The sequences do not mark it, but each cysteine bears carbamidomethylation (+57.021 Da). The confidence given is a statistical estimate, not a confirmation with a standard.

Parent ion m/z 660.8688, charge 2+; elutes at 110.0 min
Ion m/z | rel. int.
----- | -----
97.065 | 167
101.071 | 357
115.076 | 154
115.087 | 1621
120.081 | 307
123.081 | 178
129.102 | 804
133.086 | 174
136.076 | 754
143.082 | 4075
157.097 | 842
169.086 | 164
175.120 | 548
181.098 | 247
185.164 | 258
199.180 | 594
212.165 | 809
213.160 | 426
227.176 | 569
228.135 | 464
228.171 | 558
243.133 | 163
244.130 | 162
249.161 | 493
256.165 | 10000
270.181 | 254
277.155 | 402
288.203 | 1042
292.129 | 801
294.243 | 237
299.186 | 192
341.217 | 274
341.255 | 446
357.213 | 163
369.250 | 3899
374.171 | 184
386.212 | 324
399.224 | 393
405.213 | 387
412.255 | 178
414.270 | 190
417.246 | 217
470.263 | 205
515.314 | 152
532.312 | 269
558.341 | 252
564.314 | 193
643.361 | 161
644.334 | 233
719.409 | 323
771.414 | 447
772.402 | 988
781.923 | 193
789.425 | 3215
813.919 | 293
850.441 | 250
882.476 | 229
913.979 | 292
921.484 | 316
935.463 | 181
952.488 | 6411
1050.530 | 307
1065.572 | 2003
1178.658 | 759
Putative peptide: [Carbamyl]-VLLYQPFELR
ID confidence: confident, 99%
Modifications: carbamylation on the N-terminus
Theoretical neutral mass: 1319.7238 Da
Backbone bonds with an ion: 8 of 9
Protein: Structure-specific endonuclease subunit SLX4 (SLX4, Q8IY92)
Residues whose order the peaks leave open: Q5-P6
Matched peaks: 101.071: immonium Q | 115.087: a1 | 120.081: immonium F | 136.076: immonium Y | 143.082: b1 | 175.120: y1 | 199.180: internal LL-CO | 227.176: internal LL | 228.171: a2 | 243.133: internal EL | 249.161: internal LY-CO | 256.165: b2 | 277.155: internal LY | 288.203: y2 | 292.129: internal YQ | 341.255: a3 | 369.250: b3 | 374.171: internal PFE | 386.212: y6-H2O++ | 405.213: internal LYQ | 417.246: y3 | 532.312: b4 | 564.314: y4 | 643.361: y5-H2O | 644.334: y5-NH3 | 771.414: y6-H2O | 772.402: y6-NH3 | 789.425: y6 | 935.463: y7-NH3 | 952.488: y7 | 1065.572: y8 | 1178.658: y9

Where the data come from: The sample comes from Homo sapiens. Sample details: strain: U2OS; treatment: hydroxyurea; time: 24 h; extract: His10-SUMO-2 conjugate purification (denaturing). enzyme=trypsin. Fragment ions were generated by HCD.